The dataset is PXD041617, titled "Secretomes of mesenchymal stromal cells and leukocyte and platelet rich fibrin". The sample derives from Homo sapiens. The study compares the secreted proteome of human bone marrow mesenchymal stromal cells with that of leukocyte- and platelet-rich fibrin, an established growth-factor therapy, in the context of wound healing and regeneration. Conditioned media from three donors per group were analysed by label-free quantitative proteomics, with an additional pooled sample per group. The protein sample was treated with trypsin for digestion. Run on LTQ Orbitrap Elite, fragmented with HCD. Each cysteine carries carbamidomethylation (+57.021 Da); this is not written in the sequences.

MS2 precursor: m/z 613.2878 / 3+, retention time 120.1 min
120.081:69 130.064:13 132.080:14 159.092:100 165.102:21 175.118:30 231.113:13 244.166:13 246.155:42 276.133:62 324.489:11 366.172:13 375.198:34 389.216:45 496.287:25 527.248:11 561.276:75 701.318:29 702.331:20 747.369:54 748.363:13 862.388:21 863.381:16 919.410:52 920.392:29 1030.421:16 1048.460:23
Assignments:
120.081,F immonium
159.092,W immonium
175.118,y1
246.155,y2
276.133,b2
375.198,y3
389.216,b3
561.276,y4
862.388,y6
919.410,y7
1030.421,y8-H2O
1048.460,y8
Peptide candidates:
- FQILNSSEGDWWEAR - 99%
Formula: C83H116N22O26
Calculated monoisotopic mass: 1836.8431 Da
Error: -0.8 ppm
Explained intensity: 66%
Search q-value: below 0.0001
Source protein: Tyrosine-protein kinase Fyn (FYN, P06241)
Species: Homo sapiens
Precursor neutral mass: 1836.842 Da